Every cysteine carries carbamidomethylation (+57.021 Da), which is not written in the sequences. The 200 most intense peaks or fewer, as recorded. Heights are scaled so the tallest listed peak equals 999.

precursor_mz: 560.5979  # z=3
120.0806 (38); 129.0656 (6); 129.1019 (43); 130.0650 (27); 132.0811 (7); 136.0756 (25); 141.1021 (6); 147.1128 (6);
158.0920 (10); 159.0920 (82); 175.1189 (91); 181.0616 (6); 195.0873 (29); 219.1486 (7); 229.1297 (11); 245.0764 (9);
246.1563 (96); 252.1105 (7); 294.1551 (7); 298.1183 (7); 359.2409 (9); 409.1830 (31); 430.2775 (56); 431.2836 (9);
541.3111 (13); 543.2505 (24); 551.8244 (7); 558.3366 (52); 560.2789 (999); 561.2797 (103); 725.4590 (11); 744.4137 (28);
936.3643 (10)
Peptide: GHVDPGEDEWQAAIR
ID confidence: 99%
Modified residues: none
Molecular formula: C72H106N22O25
Calculated mass: 1678.7699 Da
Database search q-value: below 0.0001
Source protein: Bis(5'-nucleosyl)-tetraphosphatase [asymmetrical] (ndx-4, Q9U2M7)
Residues: 37-51
Explained peaks:
ion	m/z
y1+	175.1189
y3+	359.2409
y4+	430.2775
y5+	558.3366
y6+	744.4137
b2+	195.0873
b3+	294.1551
b4+	409.1830
b9+	936.3643
y1-NH3+	158.0920
y5-NH3+	541.3111
ED internal	245.0764
immonium W	159.0920
y4+ iso1	431.2836

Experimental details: The sample material stems from Caenorhabditis elegans. Sample conditions: material: whole animals, neuronal proteins labelled by TurboID; genotype: pan-neuronal pkc-1(A160E) gain of function; pan-neuronal TurboID; time: young adult; extract: streptavidin-enriched proteins, total peptides. Proteolysis: trypsin. Spectra from Q Exactive HF, fragmentation method HCD.